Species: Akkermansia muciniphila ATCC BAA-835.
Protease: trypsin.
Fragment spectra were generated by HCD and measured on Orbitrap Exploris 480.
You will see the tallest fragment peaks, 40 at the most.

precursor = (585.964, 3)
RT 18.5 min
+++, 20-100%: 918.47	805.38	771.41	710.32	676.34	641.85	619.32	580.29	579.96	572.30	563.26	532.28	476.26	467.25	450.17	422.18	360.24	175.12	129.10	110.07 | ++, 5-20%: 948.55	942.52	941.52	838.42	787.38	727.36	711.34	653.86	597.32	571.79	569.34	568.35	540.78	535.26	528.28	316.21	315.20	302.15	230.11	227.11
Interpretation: [Gln->pyro-Glu]-QSNHLFKLEGSGDGKR
Confidence: 0.99
Runners-up: none found
Modified residues: cyclisation to pyroglutamate on the N-terminus; Chemical formula: C75H118N24O25; Intensity explained: 61%; Cleavages seen: 10 of 15; Protein: Glycoside hydrolase family 2 sugar binding (Amuc_0290, B2UMS6); Position in protein: 115-130
Annotated peaks: imm. H at 110.07, y(1)+ at 175.12, y(3)+ at 360.24, a(4)+ at 422.18, b(4)+ at 450.17, b(8)-H2O++ at 467.25, b(8)++ at 476.26, y(5)+ at 532.28, a(5)+ at 535.26, b(9)++ at 540.78, b(5)+ at 563.26, p-H2O+++ at 579.96, p-NH3+++ at 580.29, y(11)++ at 597.32, y(6)+ at 619.32, y(12)++ at 653.86, y(7)+ at 676.34, b(6)+ at 710.32, y(8)+ at 805.38, b(7)+ at 838.42, y(9)+ at 918.47